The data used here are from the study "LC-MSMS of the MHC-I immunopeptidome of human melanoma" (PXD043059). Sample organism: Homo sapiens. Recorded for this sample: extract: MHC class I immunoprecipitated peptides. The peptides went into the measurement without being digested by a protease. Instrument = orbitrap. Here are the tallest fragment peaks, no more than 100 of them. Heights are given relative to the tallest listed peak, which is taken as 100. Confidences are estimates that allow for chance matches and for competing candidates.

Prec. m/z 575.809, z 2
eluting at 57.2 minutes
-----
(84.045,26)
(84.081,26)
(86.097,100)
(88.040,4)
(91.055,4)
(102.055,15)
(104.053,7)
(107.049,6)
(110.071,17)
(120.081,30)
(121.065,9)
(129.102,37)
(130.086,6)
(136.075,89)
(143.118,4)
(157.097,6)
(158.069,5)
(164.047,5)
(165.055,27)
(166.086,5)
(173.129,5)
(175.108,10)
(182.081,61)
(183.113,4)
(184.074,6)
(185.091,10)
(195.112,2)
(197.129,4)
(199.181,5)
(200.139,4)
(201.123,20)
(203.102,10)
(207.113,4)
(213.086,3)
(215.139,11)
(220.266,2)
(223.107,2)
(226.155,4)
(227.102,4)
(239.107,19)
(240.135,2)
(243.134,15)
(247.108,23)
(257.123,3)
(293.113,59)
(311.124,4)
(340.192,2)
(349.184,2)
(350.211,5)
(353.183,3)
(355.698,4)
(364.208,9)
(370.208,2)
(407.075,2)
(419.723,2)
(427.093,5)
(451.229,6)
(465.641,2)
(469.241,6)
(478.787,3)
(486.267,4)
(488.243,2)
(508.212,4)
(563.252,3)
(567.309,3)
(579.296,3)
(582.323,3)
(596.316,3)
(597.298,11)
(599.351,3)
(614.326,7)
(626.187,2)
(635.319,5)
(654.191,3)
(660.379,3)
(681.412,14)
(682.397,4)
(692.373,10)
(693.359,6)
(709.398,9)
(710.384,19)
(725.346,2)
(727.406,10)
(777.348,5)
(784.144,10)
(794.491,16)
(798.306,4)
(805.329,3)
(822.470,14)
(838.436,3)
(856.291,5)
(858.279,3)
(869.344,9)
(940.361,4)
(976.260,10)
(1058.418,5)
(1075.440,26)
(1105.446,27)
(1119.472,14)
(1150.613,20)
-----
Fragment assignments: 182.081 [y1 +Y], 311.124 [y2 +E], 201.123 [b2 +SL], 486.267 [b4 +ER], 599.351 [b5 +L], 727.406 [b6 +Q], 364.208 [b6²⁺], 293.113 [y2-H2O], 183.113 [b2-H2O], 469.241 [b4-NH3], 582.323 [b5-NH3], 709.398 [b6-H2O], 710.384 [b6-NH3], 355.698 [b6-NH3²⁺], 173.129 [a2], 1150.613 [p], 84.045 [E-H2O immonium], 86.097 [L/I immonium], 102.055 [E immonium], 136.075 [Y immonium]
Plausible peptides:
1. SLERLQLEY: 99%
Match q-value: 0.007; Precursor neutral mass: 1149.603 Da